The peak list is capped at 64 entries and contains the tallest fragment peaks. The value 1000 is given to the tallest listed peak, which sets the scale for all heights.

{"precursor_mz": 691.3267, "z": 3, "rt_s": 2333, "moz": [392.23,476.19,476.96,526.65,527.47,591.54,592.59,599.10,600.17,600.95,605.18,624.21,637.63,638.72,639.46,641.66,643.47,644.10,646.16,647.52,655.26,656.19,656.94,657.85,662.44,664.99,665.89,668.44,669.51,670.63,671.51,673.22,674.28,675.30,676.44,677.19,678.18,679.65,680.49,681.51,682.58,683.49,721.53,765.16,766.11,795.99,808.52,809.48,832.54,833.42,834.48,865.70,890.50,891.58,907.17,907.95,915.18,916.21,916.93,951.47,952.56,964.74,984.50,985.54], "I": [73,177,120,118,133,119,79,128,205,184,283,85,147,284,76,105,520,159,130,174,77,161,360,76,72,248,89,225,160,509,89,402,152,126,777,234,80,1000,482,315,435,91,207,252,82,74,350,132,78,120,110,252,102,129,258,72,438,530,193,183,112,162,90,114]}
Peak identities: 646.16 -> y5, 392.23 -> y6++ +H, 951.47 -> y8 +PA, 656.94 -> y11++ +IFT, 721.53 -> y12++ +E, 765.16 -> y13++ +S, 808.52 -> y14++ +S, 865.70 -> y15++ +N, 916.21 -> y16++ +T, 964.74 -> y17++ +P, 643.47 -> y17+++, 952.56 -> y8 13C
Sequence: [Carbamidomethyl]-SPTNSSEIFTPAHEENVR, 50%
Measured neutral mass: 2070.958 Da

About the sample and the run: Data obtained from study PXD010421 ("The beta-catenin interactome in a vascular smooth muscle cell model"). Sample organism: Rattus norvegicus. Recorded for this sample: strain: A10 (ATCC CRL-1476); material: aortic vascular smooth muscle cells; medium: high glucose DMEM with 10% fetal bovine serum; treatment: rabbit serum control pull-down; extract: immunoprecipitate eluate. The proteins were cleaved with trypsin. The instrument was LTQ Orbitrap Elite, and the fragmentation method was CID. Expect fragment mass errors of up to 0.5 m/z.